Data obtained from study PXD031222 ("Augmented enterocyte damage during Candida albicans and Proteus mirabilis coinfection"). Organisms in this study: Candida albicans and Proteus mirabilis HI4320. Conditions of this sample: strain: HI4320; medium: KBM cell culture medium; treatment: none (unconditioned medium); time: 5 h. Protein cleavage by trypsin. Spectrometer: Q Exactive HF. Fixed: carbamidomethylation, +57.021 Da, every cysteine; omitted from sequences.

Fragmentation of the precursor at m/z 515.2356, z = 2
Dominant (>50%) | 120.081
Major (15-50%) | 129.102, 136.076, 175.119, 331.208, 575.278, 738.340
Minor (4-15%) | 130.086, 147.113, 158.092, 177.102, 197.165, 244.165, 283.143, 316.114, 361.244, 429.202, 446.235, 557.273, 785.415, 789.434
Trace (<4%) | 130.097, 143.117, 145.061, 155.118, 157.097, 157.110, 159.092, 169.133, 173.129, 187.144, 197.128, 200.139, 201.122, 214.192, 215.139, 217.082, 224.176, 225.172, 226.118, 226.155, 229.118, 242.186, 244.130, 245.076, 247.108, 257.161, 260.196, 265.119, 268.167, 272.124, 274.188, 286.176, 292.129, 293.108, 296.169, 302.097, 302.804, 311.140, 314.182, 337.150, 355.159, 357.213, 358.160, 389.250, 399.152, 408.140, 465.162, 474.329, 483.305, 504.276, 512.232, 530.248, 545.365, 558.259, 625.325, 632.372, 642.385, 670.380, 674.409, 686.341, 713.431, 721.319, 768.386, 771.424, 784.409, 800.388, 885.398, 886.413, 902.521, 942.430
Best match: SGFYEDGVR (0.99)
Chemical formula: C45H64N12O16
Precursor mass error: +0.3 ppm
Matched intensity: 67%
Source protein: 4-hydroxy-3-methylbut-2-en-1-yl diphosphate synthase (flavodoxin) (ispG, B4EZT3)
Position in protein: 327-335
Protein's organism: Proteus mirabilis
Precursor neutral mass: 1028.457 Da
Order not fixed by the main ion series: none
What each peak is:
175.119 → y1
274.188 → y2
331.208 → y3
446.235 → y4
575.278 → y5
738.340 → y6
942.430 → y8
145.061 → b2
292.129 → b3
157.110 → y1-H2O
158.092 → y1-NH3
257.161 → y2-NH3
314.182 → y3-NH3
557.273 → y5-H2O
721.319 → y6-NH3
129.102 → int(GV-CO)
157.097 → int(GV)
217.082 → int(ED-CO)
245.076 → int(ED)
272.124 → int(DGV)
283.143 → int(FY-CO)
302.097 → int(EDG)
311.140 → int(FY)
408.140 → int(YED)
465.162 → int(YEDG)
120.081 → imm. F
136.076 → imm. Y
Further peaks fit a co-eluting peptide: KIDEALTLK, charge 2, m/z 515.81; its peaks: y1 147.113, b2 242.186, y2 260.196, b3 357.213, y3 361.244, y4 474.329, y5 545.365, b6 670.380, y6 674.409, b7 771.424, y7 789.434, y8 902.521